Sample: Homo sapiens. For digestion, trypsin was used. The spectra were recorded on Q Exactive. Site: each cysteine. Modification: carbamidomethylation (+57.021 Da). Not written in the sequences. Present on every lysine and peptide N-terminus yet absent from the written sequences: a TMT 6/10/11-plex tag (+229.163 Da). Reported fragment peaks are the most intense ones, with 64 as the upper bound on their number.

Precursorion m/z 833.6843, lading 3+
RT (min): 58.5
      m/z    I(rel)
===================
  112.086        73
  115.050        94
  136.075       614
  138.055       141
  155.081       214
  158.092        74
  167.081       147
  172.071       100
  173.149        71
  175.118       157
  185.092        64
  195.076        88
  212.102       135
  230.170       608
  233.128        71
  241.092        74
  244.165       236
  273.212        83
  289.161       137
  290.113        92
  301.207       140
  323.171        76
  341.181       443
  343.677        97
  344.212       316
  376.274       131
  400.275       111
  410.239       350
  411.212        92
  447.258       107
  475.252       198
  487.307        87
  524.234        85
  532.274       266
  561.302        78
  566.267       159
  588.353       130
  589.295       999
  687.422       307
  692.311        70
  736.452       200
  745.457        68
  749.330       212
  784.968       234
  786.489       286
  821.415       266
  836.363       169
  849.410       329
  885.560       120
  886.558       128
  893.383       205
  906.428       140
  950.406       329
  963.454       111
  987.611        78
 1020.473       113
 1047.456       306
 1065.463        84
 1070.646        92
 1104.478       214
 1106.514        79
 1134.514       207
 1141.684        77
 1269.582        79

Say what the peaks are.
y1 175.118 | y3 289.161 | y6 566.267 | b1 344.212 | b2 475.252 | b3 532.274 | b4 589.295 | b6 849.410 | b7 906.428 | b8 963.454 | b9 1020.473 | b10 1134.514 | y1-NH3 158.092 | y8-H3PO4 692.311 | y9-H3PO4 749.330 | y10-H3PO4 836.363 | y11-H3PO4 893.383 | y12-H3PO4 950.406 | y13-H3PO4 1047.456 | y13-H3PO4 2+ 524.234 | y14-H3PO4 1104.478 | a2 447.258 | a4 561.302 | a6 821.415 | a10 1106.514 | int(GG) 115.050 | int(GP) 155.081 | int(GN) 172.071 | int(GGP) 212.102 | R-NH3 immonium 112.086 | Y immonium 136.075 | tag ion 230.170

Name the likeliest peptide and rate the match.
NMGGPYGGGNYGPGGSGGS[Phospho]GGYGGR
Conf.: confident, 98%

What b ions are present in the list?
b1, b2, b3, b4, b6, b7, b8, b9 and b10.

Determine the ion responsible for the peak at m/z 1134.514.
That's b10 at m/z 1134.514, in other words the first 10 residues (NMGGPYGGGN), charge 1+.

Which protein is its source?
Heterogeneous nuclear ribonucleoproteins A2/B1 (HNRNPA2B1, P22626), residues 326 to 350.

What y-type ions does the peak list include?
y1, y3 and y6.